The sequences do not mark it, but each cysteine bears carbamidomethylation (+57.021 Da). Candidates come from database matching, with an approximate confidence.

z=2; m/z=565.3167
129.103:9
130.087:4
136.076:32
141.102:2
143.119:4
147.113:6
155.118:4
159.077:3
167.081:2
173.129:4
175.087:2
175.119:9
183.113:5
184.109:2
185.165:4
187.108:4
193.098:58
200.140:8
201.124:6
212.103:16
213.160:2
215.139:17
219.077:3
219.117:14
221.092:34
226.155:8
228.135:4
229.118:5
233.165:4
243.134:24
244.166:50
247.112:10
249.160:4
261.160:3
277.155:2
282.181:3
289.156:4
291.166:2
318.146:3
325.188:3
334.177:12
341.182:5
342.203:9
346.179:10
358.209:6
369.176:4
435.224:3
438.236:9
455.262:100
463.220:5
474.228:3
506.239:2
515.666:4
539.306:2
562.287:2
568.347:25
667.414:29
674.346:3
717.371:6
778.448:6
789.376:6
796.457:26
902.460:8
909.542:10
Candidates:
* GYLEVIPNPK (confidence 99%)
Molecular formula: C53H84N12O15
Monoisotopic mass: 1128.6179 Da
Precursor error: +0.8 ppm
Matched intensity: 79%
Protein: Lengsin (LGSN, Q5TDP6)
Residues: 122-131
Protein's organism: Homo sapiens
Order not shown by the fragments: G1-Y2
Ions assigned:
mz,ion
147.113,y1
244.166,y2
358.209,y3
455.262,y4
568.347,y5
667.414,y6
796.457,y7
909.542,y8
221.092,b2
334.177,b3
463.220,b4
562.287,b5
129.103,y1-H2O
130.087,y1-NH3
226.155,y2-H2O
341.182,y3-NH3
438.236,y4-NH3
778.448,y7-H2O
193.098,a2
435.224,a4
184.109,internal-PN-CO
185.165,internal-VI-CO
201.124,internal-EV-CO
212.103,internal-PN
213.160,internal-VI
215.139,internal-LE-CO
229.118,internal-EV
243.134,internal-LE
249.160,internal-YL-CO
277.155,internal-YL
325.188,internal-IPN
342.203,internal-LEV
136.076,imm Y

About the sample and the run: The sample originates from Homo sapiens. Recorded for this sample: material: lens fiber cells; extract: urea-insoluble fraction. Protein cleavage by trypsin. Mass spectrometer Q Exactive, fragmentation HCD.